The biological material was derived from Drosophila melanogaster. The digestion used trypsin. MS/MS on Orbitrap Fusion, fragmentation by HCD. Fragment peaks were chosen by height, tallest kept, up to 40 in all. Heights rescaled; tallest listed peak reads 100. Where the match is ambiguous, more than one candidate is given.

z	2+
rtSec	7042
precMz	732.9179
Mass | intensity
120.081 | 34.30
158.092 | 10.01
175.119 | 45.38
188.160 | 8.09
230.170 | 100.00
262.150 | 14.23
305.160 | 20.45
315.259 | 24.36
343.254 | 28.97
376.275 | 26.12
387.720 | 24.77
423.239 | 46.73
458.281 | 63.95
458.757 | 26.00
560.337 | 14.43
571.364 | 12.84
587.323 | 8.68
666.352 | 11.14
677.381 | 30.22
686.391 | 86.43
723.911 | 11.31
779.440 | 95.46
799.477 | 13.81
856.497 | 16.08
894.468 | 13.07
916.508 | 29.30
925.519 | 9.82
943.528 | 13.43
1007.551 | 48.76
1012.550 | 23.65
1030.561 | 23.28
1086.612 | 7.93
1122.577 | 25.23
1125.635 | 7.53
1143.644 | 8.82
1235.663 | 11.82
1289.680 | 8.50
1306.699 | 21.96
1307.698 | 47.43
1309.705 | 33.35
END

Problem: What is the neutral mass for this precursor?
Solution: 1463.821 Da, where the mass equals 2 times (m/z − 1.00728).

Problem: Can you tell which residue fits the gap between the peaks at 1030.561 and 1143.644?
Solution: Between the peaks lies a gap of 113.083, matching leucine or isoleucine (L/I), for which the residue mass is 113.084.

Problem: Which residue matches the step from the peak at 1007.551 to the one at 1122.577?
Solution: The match is aspartate (D): gap 115.026, residue mass 115.027.

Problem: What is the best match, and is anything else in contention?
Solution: [+229.1629]-LDLDLGSSLFR (99%)

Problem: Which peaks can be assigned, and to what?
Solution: {"Imm-F": 120.081, "y1-17": 158.092, "y1": 175.119, "intact tag": 230.170, "y2-17": 305.160, "a1": 315.259, "b1": 343.254, "b2": 458.281, "b3": 571.364, "y6": 666.352, "b4": 686.391, "prec-18^2": 723.911, "y7": 779.440, "b5": 799.477, "b6": 856.497, "y8": 894.468, "b7-18": 925.519, "b7": 943.528, "y9": 1007.551, "b8-18": 1012.550, "b8": 1030.561, "y10": 1122.577, "b9-18": 1125.635, "b9": 1143.644}

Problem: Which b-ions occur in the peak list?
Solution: b1, b2, b3, b4, b5, b6, b7, b8 and b9.